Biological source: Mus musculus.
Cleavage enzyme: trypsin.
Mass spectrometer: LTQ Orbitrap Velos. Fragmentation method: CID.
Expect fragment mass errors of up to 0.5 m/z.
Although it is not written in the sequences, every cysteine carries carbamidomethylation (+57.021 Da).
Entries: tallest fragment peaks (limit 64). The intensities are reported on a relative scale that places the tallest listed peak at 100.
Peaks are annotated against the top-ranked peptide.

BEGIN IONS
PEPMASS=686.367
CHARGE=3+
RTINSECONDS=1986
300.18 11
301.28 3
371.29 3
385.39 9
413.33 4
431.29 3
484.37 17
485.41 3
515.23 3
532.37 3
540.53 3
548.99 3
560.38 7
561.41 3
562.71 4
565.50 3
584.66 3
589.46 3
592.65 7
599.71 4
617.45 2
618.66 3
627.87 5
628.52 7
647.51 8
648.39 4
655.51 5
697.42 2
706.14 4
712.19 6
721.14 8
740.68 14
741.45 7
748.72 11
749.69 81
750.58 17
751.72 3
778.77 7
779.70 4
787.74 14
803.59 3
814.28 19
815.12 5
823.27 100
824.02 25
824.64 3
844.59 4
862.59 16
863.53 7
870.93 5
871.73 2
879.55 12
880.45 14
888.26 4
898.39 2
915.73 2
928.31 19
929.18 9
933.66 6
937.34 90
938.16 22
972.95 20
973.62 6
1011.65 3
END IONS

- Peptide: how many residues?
  Peptide length = 18 residues.

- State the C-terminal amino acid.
  That is arginine (R).

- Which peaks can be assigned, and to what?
  y(3) (371.29); y(4) (484.37); y(5) (647.51); y(7) (862.59); y(8) (933.66); y(12)(2+) (721.14); y(13)(2+) (749.69); y(14)(2+) (823.27); y(15)(2+) (879.55); y(17)(2+) (972.95); b(3) (300.18); b(4) (413.33); b(5) (560.38); b(6) (617.45); b(7) (803.59); b(9) (1011.65); b(12)(2+) (655.51); b(13)(2+) (706.14); b(14)(2+) (787.74); y(13)-H2O(2+) (740.68); a(4) (385.39); b(17)-H2O(2+) or y(16)-H2O(2+) (928.31); y(16)(2+) or b(17)(2+) (937.34); y(4) M+1 (485.41); b(5) M+1 (561.41); y(5) M+1 (648.39); y(7) M+1 (863.53)

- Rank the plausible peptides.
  {"LADLFGWAHLANTYISVR(+10)": "99%"}

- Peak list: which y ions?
  y3, y4, y5, y7, y8, y12, y13, y14, y15 and y17.

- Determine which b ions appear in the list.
  b3, b4, b5, b6, b7, b9, b12, b13 and b14.

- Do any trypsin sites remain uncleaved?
  There are none.

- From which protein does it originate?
  Gamma-adducin (Add3, Q9QYB5), residues 147 to 164.